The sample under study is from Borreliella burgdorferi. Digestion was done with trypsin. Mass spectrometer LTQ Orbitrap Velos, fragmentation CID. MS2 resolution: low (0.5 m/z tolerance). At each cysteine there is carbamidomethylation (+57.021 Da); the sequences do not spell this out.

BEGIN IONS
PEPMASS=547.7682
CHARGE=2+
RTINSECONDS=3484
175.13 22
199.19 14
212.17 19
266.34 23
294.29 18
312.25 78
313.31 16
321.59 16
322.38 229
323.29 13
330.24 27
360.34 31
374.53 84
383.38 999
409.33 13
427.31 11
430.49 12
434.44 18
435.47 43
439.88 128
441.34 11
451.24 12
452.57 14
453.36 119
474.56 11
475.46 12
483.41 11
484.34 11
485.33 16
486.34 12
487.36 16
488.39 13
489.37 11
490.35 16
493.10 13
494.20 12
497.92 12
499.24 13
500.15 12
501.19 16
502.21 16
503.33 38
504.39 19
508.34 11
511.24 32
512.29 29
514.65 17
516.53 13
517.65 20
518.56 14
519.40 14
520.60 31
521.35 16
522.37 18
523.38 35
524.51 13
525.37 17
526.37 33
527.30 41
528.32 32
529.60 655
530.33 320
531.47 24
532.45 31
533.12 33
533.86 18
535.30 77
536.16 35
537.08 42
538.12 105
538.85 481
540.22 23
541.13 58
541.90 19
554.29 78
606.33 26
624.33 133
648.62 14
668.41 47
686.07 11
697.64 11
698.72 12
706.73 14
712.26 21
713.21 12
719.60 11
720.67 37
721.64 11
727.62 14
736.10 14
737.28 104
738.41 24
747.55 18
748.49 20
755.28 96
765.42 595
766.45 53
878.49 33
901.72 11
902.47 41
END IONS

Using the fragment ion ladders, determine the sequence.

The precursor has m/z 547.7682 and charge 2+, which gives a neutral mass of 1093.522 Da.

y series from the C-terminal end, starting value H2O + H+ (19.018):
y1 175.13: +156.11 = R
y2 322.38: +147.25 = F
y3 453.36: +130.98 = M
y4 554.29: +100.93 = T
y5 668.41: +114.12 = N
y6 765.42: +97.01 = P
y7 878.49: +113.07 = L/I
From the end of the y ladder to the whole peptide (MH+): 216.04 = tentatively D + T, or E + S, order unknown

Combined: [216.04]LPNTMFR. These steps give only the mass of each gap. Read L as L or I.

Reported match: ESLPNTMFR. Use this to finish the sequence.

The gap of 216.04 is ES, calculated 216.075.
The whole peptide comes to 1093.523 Da, against 1093.522 measured.

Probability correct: 99%
Assigned peaks:
* 175.13 = y(1)
* 312.25 = b(3)-H2O
* 322.38 = y(2)
* 330.24 = b(3)
* 374.53 = y(6)-H2O++
* 383.38 = y(6)++
* 439.88 = y(7)++
* 453.36 = y(3)
* 523.38 = b(5)-H2O
* 524.51 = b(5)-H2O iso1
* 538.85 = precursor-H2O++
* 554.29 = y(4)
* 624.33 = b(6)-H2O
* 668.41 = y(5)
* 755.28 = b(7)-H2O
* 765.42 = y(6)
* 766.45 = y(6) iso1
* 878.49 = y(7)
* 902.47 = b(8)-H2O